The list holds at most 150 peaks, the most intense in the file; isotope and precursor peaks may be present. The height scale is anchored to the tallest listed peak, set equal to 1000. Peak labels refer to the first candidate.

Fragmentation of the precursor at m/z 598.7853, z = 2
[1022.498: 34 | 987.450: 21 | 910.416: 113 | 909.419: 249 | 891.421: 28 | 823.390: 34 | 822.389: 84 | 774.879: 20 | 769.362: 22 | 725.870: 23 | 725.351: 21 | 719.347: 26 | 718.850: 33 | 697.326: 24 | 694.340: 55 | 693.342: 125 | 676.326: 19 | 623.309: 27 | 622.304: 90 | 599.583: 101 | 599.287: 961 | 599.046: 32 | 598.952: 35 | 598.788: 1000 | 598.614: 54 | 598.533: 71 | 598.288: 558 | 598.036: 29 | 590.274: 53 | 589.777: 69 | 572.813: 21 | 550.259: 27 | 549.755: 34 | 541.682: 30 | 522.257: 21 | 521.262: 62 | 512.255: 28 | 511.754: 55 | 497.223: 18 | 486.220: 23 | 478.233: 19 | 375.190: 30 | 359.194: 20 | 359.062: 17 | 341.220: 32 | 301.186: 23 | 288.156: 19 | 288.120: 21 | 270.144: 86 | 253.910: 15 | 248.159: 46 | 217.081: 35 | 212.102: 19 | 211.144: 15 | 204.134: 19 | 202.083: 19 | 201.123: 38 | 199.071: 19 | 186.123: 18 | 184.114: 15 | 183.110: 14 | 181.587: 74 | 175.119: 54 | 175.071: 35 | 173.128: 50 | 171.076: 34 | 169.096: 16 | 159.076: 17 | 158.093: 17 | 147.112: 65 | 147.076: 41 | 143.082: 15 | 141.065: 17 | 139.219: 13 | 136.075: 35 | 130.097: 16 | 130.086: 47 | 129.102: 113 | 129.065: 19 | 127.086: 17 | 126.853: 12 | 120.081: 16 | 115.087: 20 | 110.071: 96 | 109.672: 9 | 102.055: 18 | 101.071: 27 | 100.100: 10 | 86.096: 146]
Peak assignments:
86.096  immonium L/I
102.055  immonium E
129.102  y1-H2O
130.086  y1-NH3
141.065  internal TG-H2O
147.076  a2
147.112  y1
159.076  internal TG
173.128  internal SI-CO
175.071  b2
199.071  internal SE-H2O
201.123  internal SI
217.081  internal SE
248.159  y2
270.144  b3-H2O
288.120  internal SEA
288.156  b3
359.194  y3-H2O
375.190  b4
486.220  b5-H2O
511.754  y10++
512.255  y10++ isotope
521.262  y5
589.777  parent-H2O++
590.274  parent-H2O++ isotope
598.788  parent++
599.287  parent++ isotope
622.304  y6
623.309  y6 isotope
676.326  b7
693.342  y7
694.340  y7 isotope
822.389  y8
823.390  y8 isotope
891.421  y9-H2O
909.419  y9
910.416  y9 isotope
1022.498  y10
Plausible peptides:
  SSISEATGSETK - very strong, 99%
Modified residues: none
Chemical formula: C47H81N13O23
Calculated monoisotopic mass: 1195.5568 Da
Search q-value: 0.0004
Measured neutral mass: 1195.556 Da
Termini: one end was not made by the enzyme
Residues the ladder does not order: G8-E10

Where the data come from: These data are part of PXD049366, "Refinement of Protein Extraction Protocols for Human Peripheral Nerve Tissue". Sample from Homo sapiens. Recorded for this sample: material: sural nerve tissue, fresh frozen; extract: RIPA buffer then 8 M urea, Bullet Blender; dose: 10000 µg tissue. The protein sample was treated with trypsin for digestion. Fragmentation by HCD; spectra measured on Orbitrap Eclipse.